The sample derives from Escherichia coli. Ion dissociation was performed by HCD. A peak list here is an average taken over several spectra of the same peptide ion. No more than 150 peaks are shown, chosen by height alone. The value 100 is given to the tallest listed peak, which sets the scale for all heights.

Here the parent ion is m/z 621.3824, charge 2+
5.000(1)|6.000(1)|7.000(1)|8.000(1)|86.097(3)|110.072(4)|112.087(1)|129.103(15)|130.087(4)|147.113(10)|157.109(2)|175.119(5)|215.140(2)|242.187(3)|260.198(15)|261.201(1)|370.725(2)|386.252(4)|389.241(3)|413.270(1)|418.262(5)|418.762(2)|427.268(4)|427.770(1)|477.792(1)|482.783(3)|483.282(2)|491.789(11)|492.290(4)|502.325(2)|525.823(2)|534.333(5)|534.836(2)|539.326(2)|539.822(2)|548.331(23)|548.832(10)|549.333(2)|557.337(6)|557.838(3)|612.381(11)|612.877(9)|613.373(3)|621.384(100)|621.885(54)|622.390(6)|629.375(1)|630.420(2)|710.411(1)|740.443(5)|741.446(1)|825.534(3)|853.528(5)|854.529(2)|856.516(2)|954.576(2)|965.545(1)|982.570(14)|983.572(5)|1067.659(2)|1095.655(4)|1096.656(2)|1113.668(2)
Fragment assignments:
m/z 86.097: imm(L/I)
m/z 112.087: imm(R-NH3)
m/z 129.103: y1-H2O
m/z 130.087: y1-NH3
m/z 147.113: y1
m/z 242.187: y2-H2O
m/z 260.198: y2
m/z 261.201: y2 M+1
m/z 370.725: b6²⁺
m/z 386.252: b3
m/z 389.241: y3
m/z 418.262: b7-H2O²⁺
m/z 418.762: b7-H2O²⁺ M+1
m/z 427.268: b7²⁺
m/z 427.770: b7²⁺ M+1
m/z 482.783: b8-H2O²⁺
m/z 483.282: b8-H2O²⁺ M+1
m/z 491.789: b8²⁺
m/z 492.290: b8²⁺ M+1
m/z 502.325: y4
m/z 534.333: y9-H2O²⁺
m/z 534.836: y9-H2O²⁺ M+1
m/z 539.326: b9-H2O²⁺
m/z 539.822: b9-H2O²⁺ M+1
m/z 548.331: b9²⁺
m/z 548.832: b9²⁺ M+1
m/z 549.333: b9²⁺ M+2
m/z 612.381: prec-H2O²⁺
m/z 612.877: prec-H2O²⁺ M+1
m/z 613.373: prec-H2O²⁺ M+2
m/z 621.384: prec²⁺
m/z 621.885: prec²⁺ M+1
m/z 622.390: prec²⁺ M+2
m/z 630.420: y5
m/z 710.411: PEKLEL internal
m/z 740.443: b6
m/z 741.446: b6 M+1
m/z 825.534: a7
m/z 853.528: b7
m/z 854.529: b7 M+1
m/z 856.516: y7
m/z 954.576: a8
m/z 965.545: b8-NH3
m/z 982.570: b8
m/z 983.572: b8 M+1
m/z 1067.659: a9
m/z 1095.655: b9
m/z 1096.656: b9 M+1
Putative peptide: RTKPEKLELK
Assignment confidence: 0.99
Modified residues: none
Elemental formula: C55H100N16O16
Backbone bonds with an ion: 6 of 9
Protein match: Large ribosomal subunit protein bL33 (rpmG, P0A7N9)
Protein positions: 28-37
Residues the ladder does not order: R1-K3, P4-E5